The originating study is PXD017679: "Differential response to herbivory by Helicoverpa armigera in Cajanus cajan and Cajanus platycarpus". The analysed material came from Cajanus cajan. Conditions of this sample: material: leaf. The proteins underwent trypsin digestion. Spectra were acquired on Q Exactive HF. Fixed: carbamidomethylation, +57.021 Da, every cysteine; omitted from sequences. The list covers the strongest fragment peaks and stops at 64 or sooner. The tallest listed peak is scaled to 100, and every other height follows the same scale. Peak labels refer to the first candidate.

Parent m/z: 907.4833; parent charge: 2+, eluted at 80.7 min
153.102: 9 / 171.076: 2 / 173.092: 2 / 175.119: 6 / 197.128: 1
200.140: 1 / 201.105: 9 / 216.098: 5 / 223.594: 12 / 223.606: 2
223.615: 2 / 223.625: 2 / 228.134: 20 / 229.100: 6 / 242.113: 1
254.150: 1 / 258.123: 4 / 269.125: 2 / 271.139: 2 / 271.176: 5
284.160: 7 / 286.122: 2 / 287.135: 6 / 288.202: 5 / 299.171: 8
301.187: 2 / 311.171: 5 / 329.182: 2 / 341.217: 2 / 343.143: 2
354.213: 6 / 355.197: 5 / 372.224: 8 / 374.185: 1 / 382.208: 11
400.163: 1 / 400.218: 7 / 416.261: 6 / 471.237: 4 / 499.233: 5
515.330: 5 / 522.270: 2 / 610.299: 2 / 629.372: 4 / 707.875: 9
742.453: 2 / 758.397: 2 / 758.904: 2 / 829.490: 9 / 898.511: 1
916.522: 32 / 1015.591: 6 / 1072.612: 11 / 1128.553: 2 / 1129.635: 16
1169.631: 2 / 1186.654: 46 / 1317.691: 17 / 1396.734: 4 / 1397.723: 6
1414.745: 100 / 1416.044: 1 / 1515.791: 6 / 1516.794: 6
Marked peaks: y1+ +R 175.119, y2+ +L 288.202, y3+ +Q 416.261, y4+ +V 515.330, y5+ +N 629.372, y6+ +L 742.453, y7+ +S 829.490, y8+ +S 916.522, y9+ +V 1015.591, y10+ +G 1072.612, y11+ +G 1129.635, y12+ +G 1186.654, y13+ +M 1317.691, y14+ +P 1414.745, y14++ 707.875, y15+ +T 1515.791, y15++ 758.397, b3+ +GGL 228.134, b4+ +A 299.171, b5+ +T 400.218, y2-NH3+ 271.176, y8-H2O+ 898.511, y12-NH3+ 1169.631, y14-H2O+ 1396.734, y14-NH3+ 1397.723, b5-H2O+ 382.208, b7-H2O+ 610.299, a3+ 200.140, a5+ 372.224, internal-AT 173.092, internal-PM-CO 201.105, internal-PM 229.100, internal-GGGV 271.139, internal-PMG 286.122, internal-VQL 341.217, internal-PMGG 343.143, internal-PMGGG 400.163, internal-PMGGGV 499.233, y15++ isotope 758.904, y15+ isotope 1516.794
Call: GGLATPMGGGVSSLNVQLR, probability 99%
Modified residues: none | Mass error: +0.2 ppm | Explained intensity: 82% | Bond coverage: 16 of 18 | From protein: Isopropylmalate dehydrogenase-like domain-containing protein (KK1_012846, A0A151THL9)